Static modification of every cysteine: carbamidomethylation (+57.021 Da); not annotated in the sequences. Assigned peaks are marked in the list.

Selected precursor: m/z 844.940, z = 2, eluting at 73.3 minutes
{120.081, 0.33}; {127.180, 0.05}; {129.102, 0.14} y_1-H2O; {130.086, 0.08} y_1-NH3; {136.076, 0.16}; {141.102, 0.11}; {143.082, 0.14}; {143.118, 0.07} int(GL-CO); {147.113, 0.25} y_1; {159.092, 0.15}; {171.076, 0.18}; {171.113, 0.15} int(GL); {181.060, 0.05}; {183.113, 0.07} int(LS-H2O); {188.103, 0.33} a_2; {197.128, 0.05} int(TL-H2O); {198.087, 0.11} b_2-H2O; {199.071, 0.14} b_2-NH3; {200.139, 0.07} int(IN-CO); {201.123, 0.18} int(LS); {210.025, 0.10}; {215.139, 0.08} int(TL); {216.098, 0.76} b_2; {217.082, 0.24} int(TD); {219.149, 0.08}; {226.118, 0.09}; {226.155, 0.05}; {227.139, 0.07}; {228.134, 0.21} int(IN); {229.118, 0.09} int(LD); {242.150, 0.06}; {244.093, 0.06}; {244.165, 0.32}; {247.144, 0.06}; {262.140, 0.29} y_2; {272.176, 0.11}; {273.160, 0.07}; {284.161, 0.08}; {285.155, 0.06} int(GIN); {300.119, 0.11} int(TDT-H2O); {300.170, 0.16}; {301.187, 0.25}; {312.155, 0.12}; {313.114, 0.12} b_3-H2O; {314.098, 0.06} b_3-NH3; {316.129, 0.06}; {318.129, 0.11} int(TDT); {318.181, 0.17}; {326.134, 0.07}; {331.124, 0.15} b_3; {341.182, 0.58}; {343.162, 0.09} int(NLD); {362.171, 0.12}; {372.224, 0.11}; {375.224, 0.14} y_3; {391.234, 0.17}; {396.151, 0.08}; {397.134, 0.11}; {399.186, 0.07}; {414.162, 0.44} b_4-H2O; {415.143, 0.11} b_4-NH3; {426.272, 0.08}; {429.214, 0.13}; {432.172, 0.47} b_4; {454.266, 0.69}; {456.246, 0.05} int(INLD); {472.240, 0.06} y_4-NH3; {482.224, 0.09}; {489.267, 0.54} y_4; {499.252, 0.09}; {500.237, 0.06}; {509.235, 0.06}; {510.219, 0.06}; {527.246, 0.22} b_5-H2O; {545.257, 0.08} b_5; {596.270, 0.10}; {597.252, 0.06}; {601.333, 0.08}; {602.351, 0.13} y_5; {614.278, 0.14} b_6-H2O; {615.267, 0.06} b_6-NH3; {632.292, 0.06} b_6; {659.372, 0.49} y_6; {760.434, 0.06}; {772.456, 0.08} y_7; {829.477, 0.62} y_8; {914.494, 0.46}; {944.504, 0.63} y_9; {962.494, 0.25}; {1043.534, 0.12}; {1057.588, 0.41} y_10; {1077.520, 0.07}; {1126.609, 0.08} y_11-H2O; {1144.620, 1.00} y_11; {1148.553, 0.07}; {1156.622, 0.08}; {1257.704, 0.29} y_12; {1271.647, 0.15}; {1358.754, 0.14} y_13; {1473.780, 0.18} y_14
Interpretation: NTDTLSLDGLGINLDK
Estimated probability: 99%
Modifications: none | Formula: C71H121N19O28 | Matched intensity: 59% | Protein's organism: Porites lobata | Peptide ends: one end was not made by the enzyme

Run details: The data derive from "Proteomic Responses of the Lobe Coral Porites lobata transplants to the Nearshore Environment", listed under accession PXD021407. Species sampled: Porites lobata. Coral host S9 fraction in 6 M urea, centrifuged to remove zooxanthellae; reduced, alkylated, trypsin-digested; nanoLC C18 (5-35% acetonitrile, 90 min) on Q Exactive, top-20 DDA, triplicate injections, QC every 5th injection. Sample conditions: material: coral fragment; extract: host S9 post-mitochondrial protein fraction, tryptic digest. Digestion protease: trypsin. MS/MS on Q Exactive, fragmentation by HCD.